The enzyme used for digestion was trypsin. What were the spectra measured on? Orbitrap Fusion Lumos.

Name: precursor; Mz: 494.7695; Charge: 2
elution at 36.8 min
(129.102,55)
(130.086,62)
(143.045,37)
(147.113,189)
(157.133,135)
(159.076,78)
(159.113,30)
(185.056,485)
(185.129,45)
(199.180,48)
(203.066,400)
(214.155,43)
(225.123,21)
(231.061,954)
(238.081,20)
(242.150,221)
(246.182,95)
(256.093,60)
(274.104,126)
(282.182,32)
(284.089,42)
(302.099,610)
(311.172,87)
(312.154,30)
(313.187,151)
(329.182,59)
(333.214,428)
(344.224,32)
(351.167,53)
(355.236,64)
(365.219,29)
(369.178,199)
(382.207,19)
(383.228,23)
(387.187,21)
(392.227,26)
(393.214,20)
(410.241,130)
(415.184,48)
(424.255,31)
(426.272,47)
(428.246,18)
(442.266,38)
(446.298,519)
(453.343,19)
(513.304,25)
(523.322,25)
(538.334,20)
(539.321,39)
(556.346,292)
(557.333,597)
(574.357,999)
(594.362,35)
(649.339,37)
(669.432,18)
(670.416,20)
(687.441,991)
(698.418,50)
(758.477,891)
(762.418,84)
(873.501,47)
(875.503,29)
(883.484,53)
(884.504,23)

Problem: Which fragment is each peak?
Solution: y1-H2O = 129.102; y1-NH3 = 130.086; y1 = 147.113; AI-CO internal = 157.133; AI internal = 185.129; a2 = 203.066; IQ-CO internal = 214.155; b2 = 231.061; IQ internal = 242.150; y2 = 246.182; a3 = 274.104; b3-H2O = 284.089; b3 = 302.099; QLS-H2O internal = 311.172; AIQ internal = 313.187; QLS internal = 329.182; y3 = 333.214; y6++ = 344.224; IQL internal = 355.236; a4 = 387.187; b4 = 415.184; AIQL internal = 426.272; y8-H2O++ = 428.246; IQLS internal = 442.266; y4 = 446.298; y5-H2O = 556.346; y5-NH3 = 557.333; y5 = 574.357; y6-H2O = 669.432; y6-NH3 = 670.416; y6 = 687.441; y7 = 758.477; y8 = 873.501

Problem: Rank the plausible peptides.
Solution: DDAIQLSVK
Reliability: 0.99
Other possibilities: none

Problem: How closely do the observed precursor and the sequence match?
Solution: That is an error of +0.8 ppm, since the calculated m/z is 494.7691.

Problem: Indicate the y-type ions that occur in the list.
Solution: y1, y2, y3, y4, y5, y6, y7 and y8.

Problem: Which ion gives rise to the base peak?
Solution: The signal at m/z 574.357 corresponds to y5, namely the last 5 residues (QLSVK), charge 1+.